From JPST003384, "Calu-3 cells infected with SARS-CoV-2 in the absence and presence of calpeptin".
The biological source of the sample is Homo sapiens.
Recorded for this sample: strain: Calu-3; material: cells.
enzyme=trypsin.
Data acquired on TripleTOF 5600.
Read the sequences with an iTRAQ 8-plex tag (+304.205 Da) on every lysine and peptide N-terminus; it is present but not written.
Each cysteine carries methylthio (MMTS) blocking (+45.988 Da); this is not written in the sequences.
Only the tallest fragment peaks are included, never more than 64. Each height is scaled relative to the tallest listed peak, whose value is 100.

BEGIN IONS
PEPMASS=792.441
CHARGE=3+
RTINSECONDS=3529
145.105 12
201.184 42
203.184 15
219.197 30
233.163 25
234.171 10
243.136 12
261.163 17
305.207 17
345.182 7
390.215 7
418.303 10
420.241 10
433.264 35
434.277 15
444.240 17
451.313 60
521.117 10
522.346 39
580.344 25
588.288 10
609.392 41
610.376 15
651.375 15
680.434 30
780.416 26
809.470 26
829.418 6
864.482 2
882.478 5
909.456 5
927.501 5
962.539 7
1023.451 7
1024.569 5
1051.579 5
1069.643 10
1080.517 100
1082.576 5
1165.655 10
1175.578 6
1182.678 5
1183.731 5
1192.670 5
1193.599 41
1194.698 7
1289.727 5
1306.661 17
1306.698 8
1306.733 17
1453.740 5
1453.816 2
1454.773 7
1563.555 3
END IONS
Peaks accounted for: 433.26 is b1, 451.31 is y1, 522.35 is y2, 580.34 is b2, 609.39 is y3, 651.38 is b3, 680.43 is y4, 780.42 is b4, 809.47 is y5, 909.46 is b5, 1080.52 is b7, 1165.66 is y8-NH3, 1175.58 is b8-H2O, 1182.68 is y8, 1193.60 is b8, 1306.70 is b9, 1453.74 is b10
ID: QFAEENGLLFLEASAK (confident, 99%)
PTMs: only the fixed ones; Share of listed intensity explained: 54%; Cleavages seen: 14 of 15; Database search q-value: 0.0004; Species: Homo sapiens; Neutral mass: 2374.301 Da; Stretches of unproven order: N6-G7